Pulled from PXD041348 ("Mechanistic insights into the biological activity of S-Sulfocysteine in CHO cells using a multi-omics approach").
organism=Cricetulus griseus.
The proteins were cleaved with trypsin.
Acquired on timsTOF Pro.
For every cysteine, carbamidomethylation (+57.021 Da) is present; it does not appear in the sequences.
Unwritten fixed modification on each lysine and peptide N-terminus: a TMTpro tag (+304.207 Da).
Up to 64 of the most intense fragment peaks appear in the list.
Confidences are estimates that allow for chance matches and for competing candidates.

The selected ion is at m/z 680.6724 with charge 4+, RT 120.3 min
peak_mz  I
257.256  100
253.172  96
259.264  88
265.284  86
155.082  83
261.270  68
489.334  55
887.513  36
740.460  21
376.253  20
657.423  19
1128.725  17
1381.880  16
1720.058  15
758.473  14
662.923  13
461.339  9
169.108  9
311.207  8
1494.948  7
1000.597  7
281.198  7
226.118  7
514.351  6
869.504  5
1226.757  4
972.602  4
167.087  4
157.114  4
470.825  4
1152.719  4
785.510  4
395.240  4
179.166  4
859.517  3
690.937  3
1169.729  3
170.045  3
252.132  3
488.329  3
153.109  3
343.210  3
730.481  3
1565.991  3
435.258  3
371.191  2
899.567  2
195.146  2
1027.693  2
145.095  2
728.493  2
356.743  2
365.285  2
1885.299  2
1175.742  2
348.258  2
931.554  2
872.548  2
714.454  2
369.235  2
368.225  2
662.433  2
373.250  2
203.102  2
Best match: ALPATEIPGALGPVTSGKK (99%)
Monoisotopic mass: 2718.6465 Da
Backbone bonds with an ion: 12 of 18
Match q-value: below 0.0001
Protein match: Ribosomal L1 domain-containing protein 1 (Rsl1d1, G3GWL7)
Order taken from the database: P3-A4, P8-G9, P13-V14, T15-S16, G17-K19
Fragment annotation:
470.825  y3++
1128.725  y5
662.923  y7++
1381.880  y8
1494.948  y9
1565.991  y10
1720.058  y12
376.253  b1
489.334  b2
657.423  b4
758.473  b5
887.513  b6
1000.597  b7
972.602  y14-H2O++
740.460  b5-H2O
869.504  b6-H2O
348.258  a1
461.339  a2
730.481  a5
859.517  a6
226.118  internal PGA